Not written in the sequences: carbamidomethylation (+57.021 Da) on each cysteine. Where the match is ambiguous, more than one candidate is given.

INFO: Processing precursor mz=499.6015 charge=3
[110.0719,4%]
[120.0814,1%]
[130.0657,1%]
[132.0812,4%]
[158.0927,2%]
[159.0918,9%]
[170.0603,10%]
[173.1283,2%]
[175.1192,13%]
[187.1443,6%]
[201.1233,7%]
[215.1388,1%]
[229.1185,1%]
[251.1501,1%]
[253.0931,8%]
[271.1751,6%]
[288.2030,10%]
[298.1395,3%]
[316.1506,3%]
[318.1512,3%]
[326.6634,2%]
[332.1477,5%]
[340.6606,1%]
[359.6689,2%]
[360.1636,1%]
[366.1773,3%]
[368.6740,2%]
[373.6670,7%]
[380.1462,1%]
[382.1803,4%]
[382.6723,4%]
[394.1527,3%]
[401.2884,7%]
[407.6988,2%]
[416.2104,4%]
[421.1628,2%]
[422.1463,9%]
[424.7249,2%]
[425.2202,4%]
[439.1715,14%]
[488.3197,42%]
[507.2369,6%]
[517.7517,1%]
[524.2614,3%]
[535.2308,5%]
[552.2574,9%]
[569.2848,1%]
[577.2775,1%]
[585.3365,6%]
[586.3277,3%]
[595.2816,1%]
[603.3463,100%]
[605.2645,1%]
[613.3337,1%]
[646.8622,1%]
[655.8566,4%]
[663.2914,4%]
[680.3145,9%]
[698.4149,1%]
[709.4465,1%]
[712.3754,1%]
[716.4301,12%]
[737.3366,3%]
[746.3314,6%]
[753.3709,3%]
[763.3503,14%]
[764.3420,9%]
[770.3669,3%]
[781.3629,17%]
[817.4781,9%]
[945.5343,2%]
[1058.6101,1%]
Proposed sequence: WDHIQTIDSLLR, probability 99%
PTMs: none; Explained intensity: 79%; Bond coverage: 10 of 11; Organism: Homo sapiens; Precursor neutral mass: 1495.783 Da; Stretches of unproven order: D2-H3
Assigned peaks: immonium H at 110.07, y1-NH3 at 158.09, immonium W at 159.09, int SL-CO at 173.13, y1 at 175.12, int TI-CO at 187.14, int SL at 201.12, int TI at 215.14, int ID at 229.12, int HI at 251.15, int DH at 253.09, y2-NH3 at 271.18, y2 at 288.20, int IDS-H2O at 298.14, int IDS at 316.15, b5-NH3 2+ at 332.15, b5 2+ at 340.66, int DHI at 366.18, b6-H2O 2+ at 382.18, b6-NH3 2+ at 382.67, y3 at 401.29, b3-H2O at 421.16, b3 at 439.17, y4 at 488.32, a4 at 524.26, b4 at 552.26, y5-H2O at 585.34, y5 at 603.35, y11 2+ at 655.86, b5-NH3 at 663.29, b5 at 680.31, y6-H2O at 698.41, y6 at 716.43, a6 at 753.37, b6-H2O at 763.35, b6-NH3 at 764.34, b6 at 781.36, y7 at 817.48, y8 at 945.53

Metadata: Taxonomy: Homo sapiens. The peptide ions were fragmented by HCD.